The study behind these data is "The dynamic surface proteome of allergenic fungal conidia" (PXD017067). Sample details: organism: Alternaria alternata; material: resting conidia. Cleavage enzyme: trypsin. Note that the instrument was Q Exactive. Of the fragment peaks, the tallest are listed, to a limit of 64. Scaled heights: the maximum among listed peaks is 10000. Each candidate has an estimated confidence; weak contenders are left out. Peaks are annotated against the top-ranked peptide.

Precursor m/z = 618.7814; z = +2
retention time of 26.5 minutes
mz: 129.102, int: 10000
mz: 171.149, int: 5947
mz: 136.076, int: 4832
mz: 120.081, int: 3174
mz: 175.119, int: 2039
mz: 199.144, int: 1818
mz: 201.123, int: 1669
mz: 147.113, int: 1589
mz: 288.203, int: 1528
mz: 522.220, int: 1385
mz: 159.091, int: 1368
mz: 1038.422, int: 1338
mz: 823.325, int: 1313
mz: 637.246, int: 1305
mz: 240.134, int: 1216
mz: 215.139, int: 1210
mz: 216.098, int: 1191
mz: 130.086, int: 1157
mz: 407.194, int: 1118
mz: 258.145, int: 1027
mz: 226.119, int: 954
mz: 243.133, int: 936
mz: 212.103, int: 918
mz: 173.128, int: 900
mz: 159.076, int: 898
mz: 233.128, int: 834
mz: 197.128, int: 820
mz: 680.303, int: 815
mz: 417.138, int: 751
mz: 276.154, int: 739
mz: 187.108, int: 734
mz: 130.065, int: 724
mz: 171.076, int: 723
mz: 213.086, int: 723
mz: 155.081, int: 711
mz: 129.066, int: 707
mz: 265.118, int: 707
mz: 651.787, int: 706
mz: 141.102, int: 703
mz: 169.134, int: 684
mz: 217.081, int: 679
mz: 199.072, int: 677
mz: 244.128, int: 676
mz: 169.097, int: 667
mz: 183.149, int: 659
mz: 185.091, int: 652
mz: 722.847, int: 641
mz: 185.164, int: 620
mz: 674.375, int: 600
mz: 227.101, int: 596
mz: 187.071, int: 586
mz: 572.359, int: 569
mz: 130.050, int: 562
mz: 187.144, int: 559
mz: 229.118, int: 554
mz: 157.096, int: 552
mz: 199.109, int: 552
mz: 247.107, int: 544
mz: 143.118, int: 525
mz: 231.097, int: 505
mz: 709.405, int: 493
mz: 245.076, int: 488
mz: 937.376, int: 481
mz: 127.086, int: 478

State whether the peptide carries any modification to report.
No, none.

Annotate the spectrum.
y_1-18 = 129.102, y_1-17 = 130.086, y_1 = 147.113, immonium W = 159.091, a_2 = 171.149, b_2 = 199.144, y_2-18 = 258.145, y_2 = 276.154, y_3 = 407.194, WDD internal = 417.138, y_4 = 522.220, y_5 = 637.246, y_6 = 823.325, y_7 = 937.376, y_8 = 1038.422

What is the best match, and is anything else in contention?
VVTNWDDMEK - firm, 99%

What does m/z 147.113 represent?
Ion: y_1. m/z: 147.113. Corresponds to the last residue (K), charge 1+.

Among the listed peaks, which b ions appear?
b2.

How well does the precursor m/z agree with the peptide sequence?
By calculation the m/z is 618.7819, which means an error of -0.8 ppm.